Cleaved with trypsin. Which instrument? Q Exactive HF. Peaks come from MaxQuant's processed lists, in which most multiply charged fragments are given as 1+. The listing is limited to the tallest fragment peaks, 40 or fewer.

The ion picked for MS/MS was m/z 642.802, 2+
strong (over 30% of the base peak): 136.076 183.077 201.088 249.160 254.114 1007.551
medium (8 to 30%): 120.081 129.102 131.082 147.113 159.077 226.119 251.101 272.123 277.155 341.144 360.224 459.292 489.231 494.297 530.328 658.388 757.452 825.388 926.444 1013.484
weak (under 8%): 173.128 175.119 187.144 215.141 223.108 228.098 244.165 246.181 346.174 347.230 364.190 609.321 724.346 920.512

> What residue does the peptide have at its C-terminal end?
Residue: lysine (K).

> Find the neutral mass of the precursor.
First m/z − 1.00728, then × 2: 1283.589 Da.

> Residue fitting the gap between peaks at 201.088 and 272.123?
Taking the difference yields 71.035, in agreement with alanine (A), residue mass 71.037.

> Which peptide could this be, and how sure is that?
[Acetyl]-ASASTTDDFTVK
Certainty: firm

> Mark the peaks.
b3-H2O 254.114; b2-H2O 183.077; b2 201.088; y9 1013.484; y8 926.444; y1 147.113; y7 825.388; b3 272.123; y1-H2O 129.102; imm. F 120.081; y4 494.297; b4-H2O 341.144; y2 246.181; y3 347.230; y5 609.321; y6 724.346

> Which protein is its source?
pyridoxal 5'-phosphate synthase (glutamine hydrolyzing) (SMACR_04671, A0A8S8ZUG5), residues 2 to 13.

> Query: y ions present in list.
y1, y2, y3, y4, y5, y6, y7, y8 and y9.

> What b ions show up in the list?
b2 and b3.

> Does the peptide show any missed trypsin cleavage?
No.